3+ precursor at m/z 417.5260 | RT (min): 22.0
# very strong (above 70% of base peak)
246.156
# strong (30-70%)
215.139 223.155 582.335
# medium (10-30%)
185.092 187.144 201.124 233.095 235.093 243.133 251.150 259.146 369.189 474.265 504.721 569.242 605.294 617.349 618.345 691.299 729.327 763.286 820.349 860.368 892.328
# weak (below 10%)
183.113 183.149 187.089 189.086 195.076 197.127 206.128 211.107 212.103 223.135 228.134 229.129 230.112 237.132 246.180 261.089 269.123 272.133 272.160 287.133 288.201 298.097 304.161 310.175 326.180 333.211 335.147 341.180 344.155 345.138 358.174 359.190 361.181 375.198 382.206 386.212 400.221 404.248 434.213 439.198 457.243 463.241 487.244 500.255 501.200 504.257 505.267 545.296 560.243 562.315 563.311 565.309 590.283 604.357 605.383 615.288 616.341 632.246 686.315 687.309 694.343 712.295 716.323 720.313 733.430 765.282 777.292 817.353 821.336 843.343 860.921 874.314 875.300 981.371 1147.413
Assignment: IEMMNDRDAR
Confidence: confident, 99%
Lower-ranked matches: none in contention
Modifications: none; Theoretical neutral mass: 1249.5543 Da; Precursor mass error: +1.5 ppm; Matched intensity: 31%; Bond coverage: 6 of 9; Protein match: Uncharacterized protein (LMXM_32_1170, E9B3V1); Residues: 799-808; Species: Leishmania mexicana; Precursor neutral mass: 1249.556 Da
Peak annotations: 246.156 = y2, 361.181 = y3, 259.146 = y4++, 439.198 = y7++, 504.721 = y8++, 569.242 = y9++, 243.133 = b2, 229.129 = y2-NH3, 344.155 = y3-NH3, 500.255 = y4-NH3, 615.288 = y5-NH3, 729.327 = y6-NH3, 860.368 = y7-NH3, 215.139 = a2

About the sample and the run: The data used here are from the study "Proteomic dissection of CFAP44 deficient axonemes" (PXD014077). The sample under study is from Leishmania mexicana MHOM/GT/2001/U1103. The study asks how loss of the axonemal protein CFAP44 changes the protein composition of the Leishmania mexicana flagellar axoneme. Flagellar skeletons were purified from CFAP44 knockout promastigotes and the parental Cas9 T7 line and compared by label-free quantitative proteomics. Sample details: strain: MHOM/GT/2001/U1103 Cas9 T7; material: flagellar skeletons (axonemes) of promastigotes; genotype: parental (Cas9 T7); extract: detergent- and salt-insoluble flagellar skeleton fraction. The protease used was trypsin. Acquisition: HCD on Q Exactive.